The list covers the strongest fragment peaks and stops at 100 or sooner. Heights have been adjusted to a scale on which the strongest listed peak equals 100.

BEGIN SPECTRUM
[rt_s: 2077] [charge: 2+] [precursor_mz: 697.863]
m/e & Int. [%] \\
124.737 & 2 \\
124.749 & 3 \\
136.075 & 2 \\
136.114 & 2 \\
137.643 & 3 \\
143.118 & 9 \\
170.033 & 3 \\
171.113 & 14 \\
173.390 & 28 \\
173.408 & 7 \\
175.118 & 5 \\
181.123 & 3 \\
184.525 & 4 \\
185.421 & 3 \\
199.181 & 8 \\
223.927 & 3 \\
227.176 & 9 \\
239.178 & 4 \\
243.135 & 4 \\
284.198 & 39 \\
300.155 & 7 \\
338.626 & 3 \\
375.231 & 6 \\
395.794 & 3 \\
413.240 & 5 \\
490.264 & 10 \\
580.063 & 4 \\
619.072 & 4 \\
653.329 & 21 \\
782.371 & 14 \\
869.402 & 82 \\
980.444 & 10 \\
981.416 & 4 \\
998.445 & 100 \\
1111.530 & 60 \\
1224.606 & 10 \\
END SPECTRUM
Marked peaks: immonium Y (136.075), a2 (143.118), b2 (171.113), y1 (175.118), internal LL-CO (199.181), internal LL (227.176), internal LE (243.135), b3 (284.198), y3 (375.231), y4 (490.264), y5 (653.329), y6 (782.371), y7 (869.402), y8-H2O (980.444), y8-NH3 (981.416), y8 (998.445), y9 (1111.530), y10 (1224.606)
Best candidate: GLLLESEYDTVR
Estimated confidence: secure
Chemical formula: C61H99N15O22 | Calculated mass: 1393.7089 Da | Bonds covered: 9 of 11 | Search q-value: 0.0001 | From protein: SPBc2 prophage-derived glycosyltransferase SunS (sunS1, A0A0D8FWE2) | Protein positions: 12-23 | Precursor neutral mass: 1393.711 Da | Order not shown by the fragments: G1-L2, T10-V11

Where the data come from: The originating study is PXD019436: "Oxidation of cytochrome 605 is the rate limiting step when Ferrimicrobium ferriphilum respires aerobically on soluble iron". Organism: Ferrimicrobium acidiphilum DSM 19497. The study asks which respiratory proteins let the acidophilic actinobacterium Ferrimicrobium acidiphilum oxidise extracellular ferrous iron, combining in situ absorbance kinetics on intact cells with genomic and proteomic analysis. For the proteome, a single cell pellet was digested and fractionated offline into 12 fractions, each analysed by LC-MS/MS. The sample: run type: fraction series; strain: DSM 19497; material: cells; fraction: basic reverse phase fraction 06. Enzyme used for proteolysis: trypsin. Fragmentation: HCD; instrument: Orbitrap Fusion.